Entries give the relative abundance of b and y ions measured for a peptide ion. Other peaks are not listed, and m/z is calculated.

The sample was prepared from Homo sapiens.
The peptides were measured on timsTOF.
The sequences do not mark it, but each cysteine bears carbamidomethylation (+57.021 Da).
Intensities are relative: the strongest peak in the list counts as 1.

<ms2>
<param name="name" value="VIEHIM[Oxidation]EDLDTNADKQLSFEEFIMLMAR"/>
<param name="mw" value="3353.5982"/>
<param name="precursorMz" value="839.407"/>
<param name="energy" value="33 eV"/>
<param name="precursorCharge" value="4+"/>
<peak_mz>246.156 311.164 367.706 377.197 441.240 479.261 490.281 505.762 606.284 621.321 643.817 656.808 734.405 739.381 749.348 806.862 881.474 929.466 934.938 964.984 983.450 991.480 1010.516 1022.006 1034.996 1072.529 1108.531 1139.559 1173.052 1211.561 1237.573 1311.107 1312.609 1367.649 1373.659 1433.170</peak_mz>
<height>0.79 0.75 0.53 0.99 0.37 0.29 0.63 0.42 0.42 1.00 0.45 0.80 0.64 0.31 0.63 0.54 0.95 0.36 0.54 0.66 0.46 0.34 0.55 0.84 0.57 0.60 0.48 0.41 0.32 0.17 0.52 0.64 0.40 0.29 0.23 0.51</height>
<annotation>"y2" "y5^2+" "y6^2+" "y3" "y7^2+" "b4" "y4" "y8^2+" "b10^2+" "y5" "y10^2+" "b11^2+" "y6" "b6" "b13^2+" "b14^2+" "y7" "y15^2+" "b16^2+" "y16^2+" "b8" "b17^2+" "y8" "y17^2+" "b18^2+" "y18^2+" "b19^2+" "y9" "b20^2+" "b10" "b21^2+" "b22^2+" "b11" "b23^2+" "y11" "b24^2+"</annotation>
</ms2>

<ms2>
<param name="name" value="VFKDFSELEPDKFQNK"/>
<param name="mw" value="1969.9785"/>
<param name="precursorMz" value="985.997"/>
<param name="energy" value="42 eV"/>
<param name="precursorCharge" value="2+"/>
<peak_mz>490.266 536.283 664.378 724.366 876.457 966.493 1005.500 1095.536 1118.584 1334.659 1481.727</peak_mz>
<height>0.74 1.00 0.24 0.43 0.33 0.22 0.38 0.20 0.23 0.43 0.42</height>
<annotation>"b4" "y4" "y5" "b6" "y7" "b8" "y8" "b9" "y9" "y11" "y12"</annotation>
</ms2>

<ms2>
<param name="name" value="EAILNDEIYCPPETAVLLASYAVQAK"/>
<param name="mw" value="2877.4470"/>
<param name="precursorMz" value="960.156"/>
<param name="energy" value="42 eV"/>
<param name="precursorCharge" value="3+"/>
<peak_mz>346.208 445.277 516.314 541.298 679.377 766.409 785.368 829.462 837.446 898.452 950.531 1047.551 1061.515 1063.615 1162.683 1221.546 1318.598</peak_mz>
<height>0.65 0.51 0.35 0.35 0.35 0.83 0.92 1.00 0.59 0.24 0.67 0.37 0.36 0.59 0.64 0.26 0.60</height>
<annotation>"y3" "y4" "y5" "b5" "y6" "y7" "b7" "y16^2+" "y8" "b8" "y9" "y19^2+" "b9" "y10" "y11" "b10" "b11"</annotation>
</ms2>